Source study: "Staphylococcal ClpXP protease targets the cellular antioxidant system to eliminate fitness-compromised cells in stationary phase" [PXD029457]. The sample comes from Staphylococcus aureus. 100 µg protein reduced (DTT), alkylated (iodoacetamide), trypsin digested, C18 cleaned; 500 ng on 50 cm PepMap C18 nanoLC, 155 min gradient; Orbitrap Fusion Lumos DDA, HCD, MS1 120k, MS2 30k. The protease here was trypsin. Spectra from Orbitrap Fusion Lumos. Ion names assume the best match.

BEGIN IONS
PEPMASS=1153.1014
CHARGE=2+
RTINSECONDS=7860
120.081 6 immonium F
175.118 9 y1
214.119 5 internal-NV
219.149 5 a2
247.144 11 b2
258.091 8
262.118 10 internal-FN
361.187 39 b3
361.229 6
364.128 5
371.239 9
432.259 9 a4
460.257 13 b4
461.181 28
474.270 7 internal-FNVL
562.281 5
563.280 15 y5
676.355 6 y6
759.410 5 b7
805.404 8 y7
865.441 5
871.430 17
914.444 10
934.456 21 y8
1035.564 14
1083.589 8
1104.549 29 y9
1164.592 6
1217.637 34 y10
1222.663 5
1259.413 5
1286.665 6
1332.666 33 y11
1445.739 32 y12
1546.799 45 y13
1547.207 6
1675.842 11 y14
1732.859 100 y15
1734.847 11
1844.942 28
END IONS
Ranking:
1. VFNVLGETIDLK[+42.0106]EEISDSVR	0.90
Chemical formula: C101H165N25O36
Calculated monoisotopic mass: 2304.1849 Da
Mass error: +1.4 ppm
Matched intensity: 71%
Bonds covered: 15 of 19
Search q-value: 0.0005
Observed mass: 2304.188 Da